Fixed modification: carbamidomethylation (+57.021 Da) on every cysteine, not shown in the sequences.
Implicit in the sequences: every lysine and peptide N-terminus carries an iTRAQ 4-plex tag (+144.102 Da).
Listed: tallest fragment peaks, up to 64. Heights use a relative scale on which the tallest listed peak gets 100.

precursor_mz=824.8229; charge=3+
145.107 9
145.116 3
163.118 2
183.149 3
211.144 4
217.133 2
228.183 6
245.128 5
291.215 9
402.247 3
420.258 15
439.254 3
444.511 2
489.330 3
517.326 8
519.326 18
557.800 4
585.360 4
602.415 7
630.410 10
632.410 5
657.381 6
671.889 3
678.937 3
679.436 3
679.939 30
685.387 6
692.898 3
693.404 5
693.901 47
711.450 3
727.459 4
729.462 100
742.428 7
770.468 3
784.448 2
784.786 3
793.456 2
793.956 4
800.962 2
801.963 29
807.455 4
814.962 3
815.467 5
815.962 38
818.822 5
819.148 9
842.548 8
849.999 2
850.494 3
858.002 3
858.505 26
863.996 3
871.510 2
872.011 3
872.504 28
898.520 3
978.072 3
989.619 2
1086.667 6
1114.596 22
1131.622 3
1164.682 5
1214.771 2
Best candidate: LRNELQTDKPFIPLVEK
Confidence: confident
Alternative assignments: n/a
Elemental formula: C105[13C]9H190N27[15N]3O30
Mass error: -0.3 ppm
Backbone bonds with an ion: 12 of 16
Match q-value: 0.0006
Protein match: Damage-control phosphatase ARMT1 (ARMT1, Q9H993)
Neutral mass: 2471.447 Da
Ions assigned: 291.215 y1; 420.258 y2; 519.326 y3; 632.410 y4; 729.462 y5; 842.548 y6; 989.619 y7; 1086.667 y8; 679.939 y9^2; 657.381 b4; 770.468 b5; 898.520 b6; 1114.596 b8; 557.800 b8^2; 693.901 b9^2; 742.428 b10^2; 815.962 b11^2; 872.504 b12^2; 402.247 y2-H2O; 711.450 y5-H2O; 685.387 b9-NH3^2; 807.455 b11-NH3^2; 863.996 b12-NH3^2; 818.822 prec-H2O^3; 819.148 prec-NH3^3; 183.149 int(IP-CO); 211.144 int(IP); 217.133 int(PF-CO); 245.128 int(PF); 439.254 int(PLVE); 517.326 int(KPF); 630.410 int(KPFI); 145.107 cleaved tag

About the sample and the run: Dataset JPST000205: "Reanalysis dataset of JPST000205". The sample material stems from Homo sapiens. Sample details: strain: HCT116; material: cells; health: colorectal cancer; itraq mix: metastatic clone (116, 117) vs non-metastatic parent clone (114, 115). Protease: trypsin. Which instrument? LTQ Orbitrap Velos.